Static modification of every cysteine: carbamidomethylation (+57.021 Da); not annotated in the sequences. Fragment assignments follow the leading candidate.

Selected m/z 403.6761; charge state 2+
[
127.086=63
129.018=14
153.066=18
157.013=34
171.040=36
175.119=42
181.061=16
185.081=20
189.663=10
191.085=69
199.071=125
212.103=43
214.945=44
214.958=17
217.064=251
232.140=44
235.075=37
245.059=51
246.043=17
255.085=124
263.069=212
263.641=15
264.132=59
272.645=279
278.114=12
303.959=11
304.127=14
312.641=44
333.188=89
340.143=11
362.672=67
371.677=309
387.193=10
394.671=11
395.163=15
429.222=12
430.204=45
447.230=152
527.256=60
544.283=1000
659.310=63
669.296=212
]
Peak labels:
175.119 → y1 +R
232.140 → y2 +G
333.188 → y3 +T
447.230 → y4 +N
544.283 → y5 +P
272.645 → y5^2
659.310 → y6 +D
263.069 → b2 +M[Oxidation]D
429.222 → y4-18
430.204 → y4-17
527.256 → y5-17
263.641 → y5-18^2
264.132 → y5-17^2
199.071 → b2-64
245.059 → b2-18
235.075 → a2
371.677 → precursor-64^2
394.671 → precursor-18^2
395.163 → precursor-17^2
212.103 → internal-PN
What it could be:
  M[Oxidation]DPNTGR - 99%
Molecular formula: C30H51N11O13S
Protein's organism: Mus musculus

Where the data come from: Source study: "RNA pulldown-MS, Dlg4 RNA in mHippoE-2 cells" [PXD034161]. Origin (species): Mus musculus. Sample details: strain: mHippoE-2; material: hippocampal cell line lysate; extract: RNA pulldown, streptavidin-agarose, biotin elution. Peptides were generated by digestion with trypsin. Mass spectrometer used: Q Exactive HF.